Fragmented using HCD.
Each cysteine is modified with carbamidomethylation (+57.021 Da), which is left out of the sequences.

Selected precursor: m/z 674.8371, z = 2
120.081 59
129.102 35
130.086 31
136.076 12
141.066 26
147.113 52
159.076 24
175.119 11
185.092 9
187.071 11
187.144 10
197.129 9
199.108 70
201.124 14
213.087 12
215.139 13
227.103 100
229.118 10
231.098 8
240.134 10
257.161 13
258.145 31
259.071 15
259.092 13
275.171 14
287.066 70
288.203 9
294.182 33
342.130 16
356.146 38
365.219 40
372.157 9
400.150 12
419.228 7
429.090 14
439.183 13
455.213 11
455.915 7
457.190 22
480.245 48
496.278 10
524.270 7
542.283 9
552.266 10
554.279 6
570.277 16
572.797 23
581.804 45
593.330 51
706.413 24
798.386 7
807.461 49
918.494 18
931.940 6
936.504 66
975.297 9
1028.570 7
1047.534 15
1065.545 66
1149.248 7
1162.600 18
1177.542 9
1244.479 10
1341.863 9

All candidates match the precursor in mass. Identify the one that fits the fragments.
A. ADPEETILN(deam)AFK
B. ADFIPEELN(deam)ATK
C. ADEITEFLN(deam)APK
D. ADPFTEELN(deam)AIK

ADPEETILN(deam)AFK (A). Match counts for b and y ions: 12 for A, 4 for B, 4 for C and 6 for D.

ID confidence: 99%
Assignments:
* 227.103 = internal PE
* 199.108 = internal PE-CO
* 1065.545 = y(9)
* 936.504 = y(8)
* 120.081 = imm(F)
* 147.113 = y(1)
* 593.330 = y(5)
* 807.461 = y(7)
* 480.245 = y(4)
* 581.804 = y(10) 2+
* 365.219 = y(3)
* 356.146 = internal PEE
* 129.102 = y(1)-H2O
* 294.182 = y(2)
* 130.086 = y(1)-NH3
* 159.076 = a(2)
* 706.413 = y(6)
* 572.797 = y(10)-H2O 2+
* 457.190 = internal PEET
* 918.494 = y(8)-H2O
* 1162.600 = y(10)
* 342.130 = internal DPE
* 570.277 = internal PEETI
* 1047.534 = y(9)-H2O
* 201.124 = internal LN(deam)-CO
* 215.139 = internal TI
* 259.092 = internal EE
* 213.087 = internal DP
* 187.071 = b(2)
* 187.144 = internal TI-CO
* 229.118 = internal LN(deam)
* 197.129 = internal TI-H2O
* 185.092 = internal DP-CO
* 231.098 = internal ET
* 524.270 = y(9)-H2O 2+